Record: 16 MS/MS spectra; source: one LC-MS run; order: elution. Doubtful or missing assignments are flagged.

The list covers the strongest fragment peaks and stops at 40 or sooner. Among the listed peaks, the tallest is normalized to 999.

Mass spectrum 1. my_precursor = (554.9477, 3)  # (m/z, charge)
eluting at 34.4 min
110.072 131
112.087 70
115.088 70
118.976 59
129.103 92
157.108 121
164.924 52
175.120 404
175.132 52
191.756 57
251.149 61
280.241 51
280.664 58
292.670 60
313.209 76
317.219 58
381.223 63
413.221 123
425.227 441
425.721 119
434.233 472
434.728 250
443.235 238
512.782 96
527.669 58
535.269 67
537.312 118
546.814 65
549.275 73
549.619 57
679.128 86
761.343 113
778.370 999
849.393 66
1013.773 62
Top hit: no confident match
Measured neutral mass: 1661.821 Da

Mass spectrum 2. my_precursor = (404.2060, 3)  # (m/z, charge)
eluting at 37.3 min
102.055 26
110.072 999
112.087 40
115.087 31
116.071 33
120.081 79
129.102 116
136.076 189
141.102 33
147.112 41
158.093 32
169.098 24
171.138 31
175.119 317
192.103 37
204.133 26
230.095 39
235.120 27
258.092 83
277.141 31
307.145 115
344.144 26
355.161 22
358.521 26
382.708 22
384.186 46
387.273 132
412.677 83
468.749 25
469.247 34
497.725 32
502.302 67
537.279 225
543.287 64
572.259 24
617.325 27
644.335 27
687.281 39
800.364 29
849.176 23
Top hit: HHRYDDLVR, 99%
Measured neutral mass: 1209.596 Da
Fragment annotation: 110.07 (imm H) | 112.09 (imm R-NH3) | 136.08 (imm Y) | 158.09 (y1-NH3) | 175.12 (y1) | 344.14 (internal-DDL) | 355.16 (b5^2) | 358.52 (y8^3) | 387.27 (y3) | 412.68 (b6^2) | 468.75 (y7^2) | 502.30 (y4) | 537.28 (y8^2) | 572.26 (internal-HRYD) | 617.33 (y5)

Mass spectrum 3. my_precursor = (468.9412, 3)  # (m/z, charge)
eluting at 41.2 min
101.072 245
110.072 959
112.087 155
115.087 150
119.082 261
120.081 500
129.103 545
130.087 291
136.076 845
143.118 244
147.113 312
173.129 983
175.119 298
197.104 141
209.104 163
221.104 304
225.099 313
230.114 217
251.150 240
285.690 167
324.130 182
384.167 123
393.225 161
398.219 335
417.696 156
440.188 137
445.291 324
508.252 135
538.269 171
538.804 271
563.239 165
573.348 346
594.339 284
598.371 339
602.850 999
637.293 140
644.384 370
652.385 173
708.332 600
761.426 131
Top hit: TVGRALYAQARAK, 99%
Organism: Homo sapiens; Measured neutral mass: 1403.802 Da
Fragment annotation: 101.07 (imm Q) | 112.09 (imm R-NH3) | 129.10 (y1-H2O) | 130.09 (y1-NH3) | 136.08 (imm Y) | 147.11 (y1) | 173.13 (a2) | 445.29 (y4) | 573.35 (y5) | 594.34 (b11^2) | 598.37 (b6) | 602.85 (y11^2) | 644.38 (y6) | 652.39 (y12^2) | 761.43 (b7)

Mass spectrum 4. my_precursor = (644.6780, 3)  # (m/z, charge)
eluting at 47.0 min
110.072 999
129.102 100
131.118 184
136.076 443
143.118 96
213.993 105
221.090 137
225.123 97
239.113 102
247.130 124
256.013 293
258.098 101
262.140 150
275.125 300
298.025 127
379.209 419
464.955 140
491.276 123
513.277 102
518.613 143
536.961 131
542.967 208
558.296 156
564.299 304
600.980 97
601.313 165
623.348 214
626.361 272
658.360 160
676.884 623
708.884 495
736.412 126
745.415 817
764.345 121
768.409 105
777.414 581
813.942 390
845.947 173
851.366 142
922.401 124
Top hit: IQHHTLLASPVRAEM(ox)GR, 90%
Organism: Bos taurus; Measured neutral mass: 1931.012 Da
Fragment annotation: 110.07 (imm H) | 225.12 (b2-NH3) | 379.21 (b3) | 518.61 (y14^3) | 564.30 (y15^3) | 623.35 (p-CH4SO^3) | 626.36 (y12-CH4SO^2) | 658.36 (y12^2) | 676.88 (y13-CH4SO^2) | 708.88 (y13^2) | 745.42 (y14-CH4SO^2) | 768.41 (y14-H2O^2) | 777.41 (y14^2) | 813.94 (y15-CH4SO^2) | 845.95 (y15^2)

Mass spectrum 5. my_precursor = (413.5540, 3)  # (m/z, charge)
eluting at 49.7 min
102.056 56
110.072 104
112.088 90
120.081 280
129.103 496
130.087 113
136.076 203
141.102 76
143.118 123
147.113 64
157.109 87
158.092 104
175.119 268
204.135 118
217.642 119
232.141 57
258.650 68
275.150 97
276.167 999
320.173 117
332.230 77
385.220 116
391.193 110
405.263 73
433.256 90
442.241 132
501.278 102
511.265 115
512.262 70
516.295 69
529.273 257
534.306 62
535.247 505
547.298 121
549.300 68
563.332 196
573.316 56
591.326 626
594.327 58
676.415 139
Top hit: RYLTGIGSDTR, 99%
Measured neutral mass: 1237.640 Da
Fragment annotation: 112.09 (imm R-NH3) | 136.08 (imm Y) | 157.11 (y1-H2O) | 158.09 (y1-NH3) | 175.12 (y1) | 258.65 (b4-H2O^2) | 276.17 (y2) | 320.17 (b2) | 391.19 (y3) | 405.26 (a3) | 433.26 (b3) | 516.30 (b4-H2O) | 534.31 (b4) | 535.25 (y5) | 563.33 (a5) | 573.32 (b5-H2O) | 591.33 (b5)

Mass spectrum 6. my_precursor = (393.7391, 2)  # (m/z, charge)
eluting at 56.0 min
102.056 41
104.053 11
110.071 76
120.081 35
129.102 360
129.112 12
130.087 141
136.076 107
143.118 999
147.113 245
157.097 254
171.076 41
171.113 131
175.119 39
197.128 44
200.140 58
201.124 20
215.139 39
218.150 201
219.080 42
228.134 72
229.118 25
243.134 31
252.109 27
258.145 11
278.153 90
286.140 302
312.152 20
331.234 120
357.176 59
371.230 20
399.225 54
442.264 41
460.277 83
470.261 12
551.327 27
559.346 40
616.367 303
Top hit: GLGVEIAK, 95%
Measured neutral mass: 785.464 Da
Fragment annotation: 102.06 (imm E) | 129.10 (y1-H2O) | 130.09 (y1-NH3) | 143.12 (a2) | 147.11 (y1) | 157.10 (internal-GV) | 171.11 (b2) | 200.14 (a3) | 201.12 (y2-NH3) | 215.14 (internal-EI-CO) | 218.15 (y2) | 228.13 (b3) | 229.12 (internal-VE) | 243.13 (internal-EI) | 286.14 (internal-GVE) | 331.23 (y3) | 399.23 (internal-LGVE) | 442.26 (y4-H2O) | 460.28 (y4) | 559.35 (y5) | 616.37 (y6)

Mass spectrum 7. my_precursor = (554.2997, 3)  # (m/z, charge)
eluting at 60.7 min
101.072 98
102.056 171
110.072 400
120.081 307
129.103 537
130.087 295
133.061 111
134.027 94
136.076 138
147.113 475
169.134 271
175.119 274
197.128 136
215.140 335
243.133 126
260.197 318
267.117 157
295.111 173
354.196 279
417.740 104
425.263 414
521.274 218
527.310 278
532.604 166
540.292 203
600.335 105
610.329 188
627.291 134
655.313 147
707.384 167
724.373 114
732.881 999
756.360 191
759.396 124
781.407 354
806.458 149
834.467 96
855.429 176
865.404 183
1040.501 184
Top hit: VPPRLQDVTDDHIR, 99%
Organism: Mus musculus; Measured neutral mass: 1659.877 Da
Fragment annotation: 101.07 (imm Q) | 110.07 (imm H) | 169.13 (a2) | 175.12 (y1) | 197.13 (b2) | 425.26 (y3) | 521.27 (y13^3) | 540.29 (y4) | 610.33 (internal-PRLQD) | 655.31 (y5) | 707.38 (internal-PPRLQD) | 724.37 (y12-NH3^2) | 732.88 (y12^2) | 756.36 (y6) | 781.41 (y13^2) | 806.46 (b7) | 855.43 (y7)

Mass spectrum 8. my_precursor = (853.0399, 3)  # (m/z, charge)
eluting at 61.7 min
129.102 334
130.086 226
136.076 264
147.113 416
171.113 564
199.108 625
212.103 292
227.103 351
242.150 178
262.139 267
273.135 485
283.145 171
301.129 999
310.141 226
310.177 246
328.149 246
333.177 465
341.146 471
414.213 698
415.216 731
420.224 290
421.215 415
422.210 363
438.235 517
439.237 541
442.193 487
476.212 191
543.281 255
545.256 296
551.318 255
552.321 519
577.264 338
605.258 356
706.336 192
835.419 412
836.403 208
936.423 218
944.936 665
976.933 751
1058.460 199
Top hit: TPENYPNAGLTM(ox)NYC(cam)RNPDADK, 90%
Organism: Homo sapiens; Measured neutral mass: 2556.098 Da
Fragment annotation: 129.10 (y1-H2O) | 130.09 (y1-NH3) | 136.08 (imm Y) | 147.11 (y1) | 171.11 (a2) | 199.11 (b2) | 242.15 (internal-AGL) | 262.14 (y2) | 273.14 (y5^2) | 310.14 (b3-H2O) | 328.15 (b3) | 333.18 (y3) | 341.15 (internal-PEN) | 442.19 (b4) | 545.26 (y5) | 577.26 (a5) | 605.26 (b5) | 944.94 (y17-CH4SO^2) | 976.93 (y17^2) | 1058.46 (y18^2)

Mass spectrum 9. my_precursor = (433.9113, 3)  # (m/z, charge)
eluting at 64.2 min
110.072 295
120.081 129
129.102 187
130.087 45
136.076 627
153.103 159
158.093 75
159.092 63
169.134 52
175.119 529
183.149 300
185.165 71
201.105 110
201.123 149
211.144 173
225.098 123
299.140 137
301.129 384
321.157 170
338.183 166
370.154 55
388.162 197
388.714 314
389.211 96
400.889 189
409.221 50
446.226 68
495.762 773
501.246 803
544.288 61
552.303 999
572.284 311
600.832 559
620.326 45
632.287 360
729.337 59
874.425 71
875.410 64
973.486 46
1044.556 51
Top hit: VPLVDRATC(cam)LR, 99%
Measured neutral mass: 1298.712 Da
Fragment annotation: 158.09 (y1-NH3) | 169.13 (a2) | 175.12 (y1) | 388.71 (y6^2) | 400.89 (y10^3) | 446.23 (y7^2) | 495.76 (y8^2) | 552.30 (y9^2) | 600.83 (y10^2) | 620.33 (y5) | 874.43 (y7-NH3) | 973.49 (y8-NH3)

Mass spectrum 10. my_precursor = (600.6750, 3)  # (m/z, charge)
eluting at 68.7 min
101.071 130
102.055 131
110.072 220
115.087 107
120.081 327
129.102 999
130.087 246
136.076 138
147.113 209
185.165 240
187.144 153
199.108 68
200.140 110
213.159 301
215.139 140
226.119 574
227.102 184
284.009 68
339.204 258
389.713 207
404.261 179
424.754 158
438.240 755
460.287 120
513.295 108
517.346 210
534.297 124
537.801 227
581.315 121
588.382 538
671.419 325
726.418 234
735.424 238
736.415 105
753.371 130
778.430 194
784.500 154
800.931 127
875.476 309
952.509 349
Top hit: no peptide assigned
Measured neutral mass: 1799.003 Da

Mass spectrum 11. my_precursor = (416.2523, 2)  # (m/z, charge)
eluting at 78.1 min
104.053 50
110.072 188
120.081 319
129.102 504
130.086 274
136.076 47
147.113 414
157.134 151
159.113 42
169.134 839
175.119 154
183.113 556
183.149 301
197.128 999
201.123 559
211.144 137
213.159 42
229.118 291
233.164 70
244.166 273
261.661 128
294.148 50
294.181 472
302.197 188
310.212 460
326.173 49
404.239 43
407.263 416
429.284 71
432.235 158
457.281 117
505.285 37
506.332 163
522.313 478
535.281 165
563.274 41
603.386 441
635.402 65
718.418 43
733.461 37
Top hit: LDPVLFK, 99%
Measured neutral mass: 830.490 Da
Fragment annotation: 120.08 (imm F) | 129.10 (y1-H2O) | 130.09 (y1-NH3) | 147.11 (y1) | 201.12 (a2) | 229.12 (b2) | 294.18 (y2) | 302.20 (y5^2) | 310.21 (internal-PVL) | 326.17 (b3) | 407.26 (y3) | 457.28 (internal-PVLF) | 506.33 (y4) | 603.39 (y5) | 718.42 (y6)

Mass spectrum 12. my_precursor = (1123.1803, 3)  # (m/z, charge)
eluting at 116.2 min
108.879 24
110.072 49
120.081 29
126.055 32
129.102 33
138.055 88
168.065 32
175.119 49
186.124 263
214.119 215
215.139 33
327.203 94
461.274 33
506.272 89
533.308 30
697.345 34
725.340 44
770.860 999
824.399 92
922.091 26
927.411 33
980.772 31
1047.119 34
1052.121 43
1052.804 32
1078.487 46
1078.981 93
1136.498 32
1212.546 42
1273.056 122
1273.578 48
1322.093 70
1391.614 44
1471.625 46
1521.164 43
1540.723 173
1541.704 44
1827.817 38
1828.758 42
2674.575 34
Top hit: NVLTC(cam)HVC(cam)LDIC(cam)NIDPSC(cam)GFGSWRPSFR, 90%
Measured neutral mass: 3366.519 Da
Fragment annotation: 110.07 (imm H) | 120.08 (imm F) | 175.12 (y1) | 186.12 (a2) | 214.12 (b2) | 215.14 (internal-LT) | 327.20 (b3) | 506.27 (y4) | 697.35 (a6) | 725.34 (b6) | 770.86 (y13^2) | 824.40 (b7) | 1078.49 (y18^2) | 1078.98 (y18^2+i) | 1212.55 (b10) | 1322.09 (y22^2) | 1471.63 (b25-NH3^2) | 1521.16 (y25^2) | 1540.72 (y13) | 1827.82 (b15)

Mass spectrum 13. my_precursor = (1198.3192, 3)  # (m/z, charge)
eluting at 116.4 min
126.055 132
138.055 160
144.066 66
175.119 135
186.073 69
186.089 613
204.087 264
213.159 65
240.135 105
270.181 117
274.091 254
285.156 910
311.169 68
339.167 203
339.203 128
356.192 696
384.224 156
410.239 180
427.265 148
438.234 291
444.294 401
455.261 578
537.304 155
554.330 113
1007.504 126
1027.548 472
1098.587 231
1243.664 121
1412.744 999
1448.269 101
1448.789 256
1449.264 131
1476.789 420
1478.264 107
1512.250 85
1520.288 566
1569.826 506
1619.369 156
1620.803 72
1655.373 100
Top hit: ANVAVVSGAPLQGLVARPSSINYMVAPVTGNDVGIR, 90%
Organism: Homo sapiens; Measured neutral mass: 3591.936 Da
Fragment annotation: 175.12 (y1) | 186.09 (b2) | 213.16 (internal-LV) | 270.18 (internal-VAV) | 285.16 (b3) | 339.17 (b4-NH3) | 339.20 (internal-PLQ) | 356.19 (b4) | 384.22 (internal-NVAV) | 410.24 (internal-APLQ) | 427.27 (y4-NH3) | 438.23 (b5-NH3) | 444.29 (y4) | 455.26 (b5) | 537.30 (b6-NH3) | 554.33 (b6) | 1027.55 (y10) | 1098.59 (y11) | 1243.66 (y24^2) | 1412.74 (y27^2) | 1448.27 (y28^2) | 1476.79 (y29^2) | 1520.29 (y30^2) | 1569.83 (y31^2) | 1619.37 (y32^2)

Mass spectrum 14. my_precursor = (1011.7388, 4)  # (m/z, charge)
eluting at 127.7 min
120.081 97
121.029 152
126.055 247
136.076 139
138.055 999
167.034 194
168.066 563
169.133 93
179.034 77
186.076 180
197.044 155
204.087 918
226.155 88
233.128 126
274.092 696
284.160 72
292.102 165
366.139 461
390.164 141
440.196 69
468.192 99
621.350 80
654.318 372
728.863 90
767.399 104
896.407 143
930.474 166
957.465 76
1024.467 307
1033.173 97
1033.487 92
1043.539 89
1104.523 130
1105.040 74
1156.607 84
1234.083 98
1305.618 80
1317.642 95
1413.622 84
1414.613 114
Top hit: RGFFIC(cam)DQPYEPVSPYSC(cam)KEAPC(cam)VLIYIPDGHTK, 60% or another sequence or form, 40%
Measured neutral mass: 4042.926 Da
Fragment annotation: 120.08 (imm F) | 136.08 (imm Y) | 284.16 (internal-PVS) | 390.16 (internal-PYE) | 440.20 (b7-NH3^2) | 621.35 (b5) | 654.32 (y6) | 767.40 (y7) | 896.41 (b7) | 930.47 (y8) | 1024.47 (b8) | 1043.54 (y9) | 1413.62 (b11)

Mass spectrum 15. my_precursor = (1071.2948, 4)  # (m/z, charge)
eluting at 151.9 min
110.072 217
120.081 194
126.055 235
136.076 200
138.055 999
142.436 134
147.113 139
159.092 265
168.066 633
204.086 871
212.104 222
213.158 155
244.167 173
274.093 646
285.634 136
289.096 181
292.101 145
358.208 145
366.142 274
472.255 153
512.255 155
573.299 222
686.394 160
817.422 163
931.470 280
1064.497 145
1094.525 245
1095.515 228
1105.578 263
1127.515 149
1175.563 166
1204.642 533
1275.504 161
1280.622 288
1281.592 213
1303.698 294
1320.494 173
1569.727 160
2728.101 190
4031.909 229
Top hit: IDLETHSLPVVVISNIC(cam)QMPNAWASILWYNMLTNNPK, 90%
Measured neutral mass: 4281.150 Da
Fragment annotation: 110.07 (imm H) | 136.08 (imm Y) | 147.11 (y1) | 159.09 (imm W) | 244.17 (y2) | 358.21 (y3) | 472.26 (y4) | 573.30 (y5) | 686.39 (y6) | 817.42 (y7) | 931.47 (y8) | 1094.53 (y9) | 1105.58 (b10) | 1204.64 (b11) | 1280.62 (y10)

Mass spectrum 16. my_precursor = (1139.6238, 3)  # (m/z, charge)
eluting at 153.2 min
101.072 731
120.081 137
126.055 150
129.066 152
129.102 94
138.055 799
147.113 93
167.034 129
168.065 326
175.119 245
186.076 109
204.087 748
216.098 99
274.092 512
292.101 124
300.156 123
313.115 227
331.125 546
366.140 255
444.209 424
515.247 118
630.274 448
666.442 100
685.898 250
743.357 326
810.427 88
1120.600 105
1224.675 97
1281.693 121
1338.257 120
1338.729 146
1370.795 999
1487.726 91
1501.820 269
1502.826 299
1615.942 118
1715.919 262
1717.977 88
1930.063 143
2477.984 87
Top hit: DSQIADILSTSGTVVTITIMPAFIFEHIIKR, 90%
Organism: Homo sapiens; Measured neutral mass: 3415.850 Da
Fragment annotation: 101.07 (imm Q) | 120.08 (imm F) | 175.12 (y1) | 216.10 (internal-SQ) | 300.16 (internal-IAD) | 313.12 (b3-H2O) | 331.13 (b3) | 444.21 (b4) | 515.25 (b5) | 630.27 (b6) | 666.44 (y5) | 685.90 (y11^2) | 743.36 (b7) | 1370.80 (y11)

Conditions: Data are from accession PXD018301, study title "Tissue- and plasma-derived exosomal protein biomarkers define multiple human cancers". Species in the dataset: Homo sapiens and Mus musculus. Sample details: material: exosomes from cell culture supernatant; extract: sequential ultracentrifugation, tryptic digest. Protein cleavage by trypsin. Fragment ions were generated by HCD.